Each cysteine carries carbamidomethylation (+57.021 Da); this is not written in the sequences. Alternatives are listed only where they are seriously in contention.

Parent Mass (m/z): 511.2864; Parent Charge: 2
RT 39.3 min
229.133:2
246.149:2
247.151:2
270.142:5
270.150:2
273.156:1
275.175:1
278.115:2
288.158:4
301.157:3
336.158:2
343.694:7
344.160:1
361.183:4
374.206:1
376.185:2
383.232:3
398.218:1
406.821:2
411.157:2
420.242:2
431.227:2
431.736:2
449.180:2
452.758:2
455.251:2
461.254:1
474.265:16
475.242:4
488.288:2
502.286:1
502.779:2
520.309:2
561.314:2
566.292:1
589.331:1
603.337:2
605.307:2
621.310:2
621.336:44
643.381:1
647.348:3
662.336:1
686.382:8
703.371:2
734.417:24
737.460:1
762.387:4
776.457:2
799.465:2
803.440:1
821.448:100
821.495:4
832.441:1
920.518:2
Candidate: TVSLFLDAR (0.99)
Modified residues: none; Chemical formula: C46H76N12O14; Calculated monoisotopic mass: 1020.5604 Da; Error: -2.1 ppm; Matched intensity: 72%; Source protein: TonB dependent receptor (CCNA_03615, A0A0H3CDK2); Species: Caulobacter vibrioides; Neutral mass: 1020.558 Da; Cleavage: one end was not made by the enzyme; Residues whose order the peaks leave open: D7-R9
Assigned peaks:
y2-NH3 229.133
b3-H2O 270.142
b3 288.158
y3-NH3 344.160
y3 361.183
FLD internal 376.185
b4-H2O 383.232
y4 474.265
precursor-H2O²⁺ 502.286
precursor-NH3²⁺ 502.779
y5 621.336
b6-H2O 643.381
y6 734.417
y7-H2O 803.440
y7 821.448
y8 920.518

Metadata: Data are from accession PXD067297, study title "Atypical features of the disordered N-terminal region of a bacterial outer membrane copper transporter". Organism of origin: Caulobacter vibrioides NA1000. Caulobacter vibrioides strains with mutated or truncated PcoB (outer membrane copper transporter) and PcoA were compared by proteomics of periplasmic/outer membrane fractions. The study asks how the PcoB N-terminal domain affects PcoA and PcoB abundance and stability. Experimental condition: strain: NA1000; medium: PYE. Digest: trypsin. MS used: timsTOF Pro.